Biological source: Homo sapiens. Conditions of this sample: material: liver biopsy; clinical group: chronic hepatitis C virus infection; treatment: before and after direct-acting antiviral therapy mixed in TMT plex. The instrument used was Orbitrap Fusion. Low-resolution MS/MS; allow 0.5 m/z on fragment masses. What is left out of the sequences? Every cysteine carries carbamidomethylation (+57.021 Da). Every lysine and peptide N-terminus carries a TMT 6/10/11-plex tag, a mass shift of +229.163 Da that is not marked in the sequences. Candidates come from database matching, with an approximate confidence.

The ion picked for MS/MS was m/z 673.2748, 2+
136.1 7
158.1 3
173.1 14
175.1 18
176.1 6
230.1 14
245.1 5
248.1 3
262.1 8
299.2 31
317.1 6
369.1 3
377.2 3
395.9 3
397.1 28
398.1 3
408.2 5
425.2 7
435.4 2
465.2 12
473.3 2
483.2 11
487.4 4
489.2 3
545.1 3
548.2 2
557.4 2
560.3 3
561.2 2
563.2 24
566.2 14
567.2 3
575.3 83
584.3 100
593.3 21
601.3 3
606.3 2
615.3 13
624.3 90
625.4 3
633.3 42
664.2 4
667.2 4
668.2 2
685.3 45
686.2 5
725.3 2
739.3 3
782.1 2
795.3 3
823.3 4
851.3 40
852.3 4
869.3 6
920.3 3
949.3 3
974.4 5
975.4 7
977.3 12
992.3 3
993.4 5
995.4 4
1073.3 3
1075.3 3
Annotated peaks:
- y1 +R, 175.1
- y2 +S, 262.1
- y3 +Y, 425.2
- y5 +PY, 685.3
- b1 +S[Phospho], 397.1
- y1-NH3, 158.1
- y2-NH3, 245.1
- y3-NH3, 408.2
- y5-H2O, 667.2
- y7-H3PO4, 851.3
- b3-H3PO4, 563.2
- b5-H3PO4, 823.3
- a1, 369.1
- a3, 633.3
- precursor-H3PO4^2, 624.3
- precursor-H2O^2, 664.2
- Imm-Y, 136.1
- b1 M+1, 398.1
- y5 M+1, 686.2
Peptide call: S[Phospho]PS[Phospho]PYYSR - 0.99
Chemical formula: C51[13C]4H83N12[15N]O22P2; Theoretical neutral mass: 1344.5355 Da; Mass error: -0.4 ppm; Explained intensity: 44%; Bonds covered: 5 of 7; Precursor neutral mass: 1344.535 Da; Stretches of unproven order: P2-S3, P4-Y5